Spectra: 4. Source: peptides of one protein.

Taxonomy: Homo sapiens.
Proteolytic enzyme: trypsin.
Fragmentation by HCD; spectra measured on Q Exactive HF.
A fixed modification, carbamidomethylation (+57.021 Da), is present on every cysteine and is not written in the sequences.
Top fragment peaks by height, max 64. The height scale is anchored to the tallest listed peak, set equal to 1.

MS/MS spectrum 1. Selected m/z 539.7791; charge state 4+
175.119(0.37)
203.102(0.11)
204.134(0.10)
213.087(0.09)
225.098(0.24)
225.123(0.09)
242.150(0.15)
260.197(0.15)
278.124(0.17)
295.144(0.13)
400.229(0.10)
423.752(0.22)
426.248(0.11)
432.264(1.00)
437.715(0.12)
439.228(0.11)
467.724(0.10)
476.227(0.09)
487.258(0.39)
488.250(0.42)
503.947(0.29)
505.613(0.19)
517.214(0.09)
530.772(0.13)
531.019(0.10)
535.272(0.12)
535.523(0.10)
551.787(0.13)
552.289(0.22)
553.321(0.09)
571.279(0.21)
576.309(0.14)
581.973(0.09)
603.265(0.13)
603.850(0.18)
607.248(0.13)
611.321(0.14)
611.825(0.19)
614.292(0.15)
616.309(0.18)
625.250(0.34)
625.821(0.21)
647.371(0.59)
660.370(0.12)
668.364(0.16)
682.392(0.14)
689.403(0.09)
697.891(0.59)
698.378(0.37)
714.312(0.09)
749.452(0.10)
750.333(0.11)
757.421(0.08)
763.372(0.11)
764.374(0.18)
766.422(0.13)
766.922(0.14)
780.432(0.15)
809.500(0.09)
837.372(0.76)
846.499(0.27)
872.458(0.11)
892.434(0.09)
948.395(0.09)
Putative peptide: HSSTPDHTSTLEPPRLPQR
P(correct): 0.99
Fragment matches: y1+ +R (175.119), y3+ +PQ (400.229), y7++ (432.264), y9++ +LE (553.321), y10++ +T (603.850), y11++ +S (647.371), y12++ +T (697.891), y13++ +H (766.422), y15++ +PD (872.458), y15+++ (581.973), b2+ +HS (225.098), b6+ (625.250), y6-NH3+ (749.452), y7-NH3+ (846.499), y7-NH3++ (423.752), y13-H2O++ (757.421), b6-H2O+ (607.248), b10-H2O++ (517.214), parent-H2O++++ (535.272), parent-NH3++++ (535.523), internal PPRLPQ (689.403), y13++ isotope (766.922)

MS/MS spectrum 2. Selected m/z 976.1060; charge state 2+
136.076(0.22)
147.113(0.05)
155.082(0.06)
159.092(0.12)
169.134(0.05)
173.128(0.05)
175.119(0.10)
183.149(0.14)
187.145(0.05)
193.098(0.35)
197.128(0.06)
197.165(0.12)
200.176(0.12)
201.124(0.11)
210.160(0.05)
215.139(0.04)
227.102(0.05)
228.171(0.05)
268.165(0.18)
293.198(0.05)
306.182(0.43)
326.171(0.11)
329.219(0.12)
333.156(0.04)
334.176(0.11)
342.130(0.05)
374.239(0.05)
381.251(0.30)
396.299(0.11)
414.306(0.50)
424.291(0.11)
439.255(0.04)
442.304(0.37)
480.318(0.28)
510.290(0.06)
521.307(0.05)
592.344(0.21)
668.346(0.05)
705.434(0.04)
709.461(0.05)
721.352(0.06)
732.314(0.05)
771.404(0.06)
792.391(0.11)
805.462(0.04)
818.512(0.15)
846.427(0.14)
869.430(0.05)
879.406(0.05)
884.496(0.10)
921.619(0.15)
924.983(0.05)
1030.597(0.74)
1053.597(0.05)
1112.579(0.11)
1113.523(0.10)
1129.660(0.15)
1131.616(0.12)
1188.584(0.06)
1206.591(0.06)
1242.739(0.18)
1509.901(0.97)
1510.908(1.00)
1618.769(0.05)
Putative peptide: KVTIPGILVPDLIAFNLK
P(correct): 0.99
Fragment matches: y1+ +K (147.113), y3+ +NL (374.239), y4+ +F (521.307), y5+ +A (592.344), y6+ +I (705.434), y7+ +L (818.512), y9+ +PD (1030.597), y10+ +V (1129.660), y11+ +L (1242.739), y14+ +PGI (1509.901), b2+ +KV (228.171), b3+ +T (329.219), b4+ +I (442.304), b7+ +PGI (709.461), b9+ +LV (921.619), b2-H2O+ (210.160), b4-H2O+ (424.291), a2+ (200.176), a4+ (414.306), internal IPG (268.165), internal PDL (326.171), internal AFN (333.156), internal IPGI (381.251), internal PDLI (439.255), internal PGILV (480.318), internal PDLIA (510.290), y14+ isotope (1510.908)

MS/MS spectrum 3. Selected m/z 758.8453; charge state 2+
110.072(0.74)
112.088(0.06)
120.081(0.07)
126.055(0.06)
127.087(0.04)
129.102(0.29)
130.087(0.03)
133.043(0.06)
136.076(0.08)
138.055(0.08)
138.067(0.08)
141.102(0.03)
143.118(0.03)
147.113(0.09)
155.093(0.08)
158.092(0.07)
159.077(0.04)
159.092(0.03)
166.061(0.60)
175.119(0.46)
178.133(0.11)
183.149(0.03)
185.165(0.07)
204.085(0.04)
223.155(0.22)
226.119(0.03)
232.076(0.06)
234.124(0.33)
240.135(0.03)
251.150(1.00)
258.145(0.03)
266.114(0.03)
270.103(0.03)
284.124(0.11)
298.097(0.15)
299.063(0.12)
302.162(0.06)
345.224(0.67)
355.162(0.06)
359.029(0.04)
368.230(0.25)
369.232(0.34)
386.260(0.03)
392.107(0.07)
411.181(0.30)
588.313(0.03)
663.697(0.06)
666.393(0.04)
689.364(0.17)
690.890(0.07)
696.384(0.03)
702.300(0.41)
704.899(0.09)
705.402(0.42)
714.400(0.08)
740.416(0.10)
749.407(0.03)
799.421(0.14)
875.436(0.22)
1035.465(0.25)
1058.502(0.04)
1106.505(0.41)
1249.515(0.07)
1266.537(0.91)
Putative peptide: IHCACWTQDGLR
P(correct): 0.99
Fragment matches: y1+ +R (175.119), y3+ +GL (345.224), y5+ +QD (588.313), y6+ +T (689.364), y7+ +W (875.436), y8+ +C (1035.465), y9+ +A (1106.505), y10+ +C (1266.537), y11++ +H (702.300), b2+ +IH (251.150), b3+ +C (411.181), y1-NH3+ (158.092), y10-NH3+ (1249.515), a2+ (223.155), internal CA (232.076), internal HC-CO (270.103), internal HC (298.097), internal CAC (392.107), imm. H (110.072), imm. R-NH3 (112.088), imm. C(cam) (133.043), imm. W (159.092)

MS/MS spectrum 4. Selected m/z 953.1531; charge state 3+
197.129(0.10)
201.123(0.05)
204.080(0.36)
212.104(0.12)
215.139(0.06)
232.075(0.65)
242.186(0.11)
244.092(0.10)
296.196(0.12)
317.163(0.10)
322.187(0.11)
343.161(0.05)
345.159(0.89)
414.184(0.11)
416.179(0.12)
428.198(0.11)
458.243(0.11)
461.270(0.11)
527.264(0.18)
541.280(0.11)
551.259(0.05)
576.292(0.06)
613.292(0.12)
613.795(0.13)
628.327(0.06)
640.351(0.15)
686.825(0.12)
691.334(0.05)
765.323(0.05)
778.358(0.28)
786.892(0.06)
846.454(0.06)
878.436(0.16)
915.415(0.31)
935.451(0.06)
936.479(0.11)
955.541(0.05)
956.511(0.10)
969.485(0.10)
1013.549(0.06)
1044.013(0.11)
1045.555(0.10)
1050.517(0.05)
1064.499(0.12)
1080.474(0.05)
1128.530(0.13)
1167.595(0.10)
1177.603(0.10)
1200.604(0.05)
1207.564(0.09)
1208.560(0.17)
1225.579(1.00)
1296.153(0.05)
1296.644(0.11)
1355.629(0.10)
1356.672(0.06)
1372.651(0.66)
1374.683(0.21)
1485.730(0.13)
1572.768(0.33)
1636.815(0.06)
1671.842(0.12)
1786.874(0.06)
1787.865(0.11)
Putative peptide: CAILTVLTAQDVSIFPNVHSDDSQVK
P(correct): 0.99
Fragment matches: y4+ (461.270), y5+ +D (576.292), y6+ +D (691.334), y7+ +S (778.358), y8+ +H (915.415), y10+ +NV (1128.530), y11+ +P (1225.579), y11++ (613.292), y12+ +F (1372.651), y12++ (686.825), y13+ +I (1485.730), y14+ +S (1572.768), y14++ (786.892), y15+ +V (1671.842), y16+ +D (1786.874), y19++ +TAQ (1044.013), y22++ +TVL (1200.604), b2+ +CA (232.075), b3+ +I (345.159), b4+ +L (458.243), y11-H2O+ (1207.564), y11-NH3+ (1208.560), y12-NH3+ (1355.629), b5-H2O+ (541.280), b6-H2O+ (640.351), a2+ (204.080), a3+ (317.163), internal LT-H2O (197.129), internal TV (201.123), internal PN (212.104), internal LT (215.139), internal QD (244.092), internal QDV (343.161), internal TAQD (416.179), y11++ isotope (613.795), y16+ isotope (1787.865)

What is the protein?
WD repeat and coiled-coil-containing protein (WDCP, Q9H6R7).

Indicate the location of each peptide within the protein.
CAILTVLTAQDVSIFPNVHSDDSQVK (125-150), IHCACWTQDGLR (159-170), KVTIPGILVPDLIAFNLK (333-350), HSSTPDHTSTLEPPRLPQR (527-545).

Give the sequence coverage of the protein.
Of the 721 residues in the protein, the peptides cover 75, or 10%.